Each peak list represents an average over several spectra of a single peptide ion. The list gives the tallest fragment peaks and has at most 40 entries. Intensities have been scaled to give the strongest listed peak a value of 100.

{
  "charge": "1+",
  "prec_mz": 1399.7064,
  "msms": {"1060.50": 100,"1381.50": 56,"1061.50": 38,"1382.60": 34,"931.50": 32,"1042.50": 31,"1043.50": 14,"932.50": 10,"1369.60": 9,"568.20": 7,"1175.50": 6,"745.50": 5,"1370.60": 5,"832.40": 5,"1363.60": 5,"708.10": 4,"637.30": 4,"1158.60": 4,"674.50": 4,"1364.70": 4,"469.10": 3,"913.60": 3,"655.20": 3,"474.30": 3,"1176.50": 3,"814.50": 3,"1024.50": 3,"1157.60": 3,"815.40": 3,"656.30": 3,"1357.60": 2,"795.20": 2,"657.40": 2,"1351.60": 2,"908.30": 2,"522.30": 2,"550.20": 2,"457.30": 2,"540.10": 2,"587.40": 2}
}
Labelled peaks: 832.40 y8, 931.50 y9 +V, 1060.50 y10 +E, 1175.50 y11 +D, 655.20 b6, 1042.50 y10-H2O, 550.20 b5-H2O, 637.30 b6-H2O, 1381.50 precursor-H2O, 932.50 y9 M+1, 1043.50 y10-H2O M+1, 1061.50 y10 M+1, 1176.50 y11 M+1
Peptide: Q[Gln->pyro-Glu]LDEVSASIDALR - 99%
Modifications: cyclisation to pyroglutamate on Q1; Molecular formula: C59H98N16O23; Theoretical neutral mass: 1398.6991 Da; Explained intensity: 72%; Cleavages seen: 5 of 12; Protein's organism: Rattus norvegicus; Residues whose order the peaks leave open: Q1-L2, A7-R13

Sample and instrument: The biological material was derived from Rattus norvegicus. Fragmentation method: CID. Fragment m/z values are accurate only to about 0.5.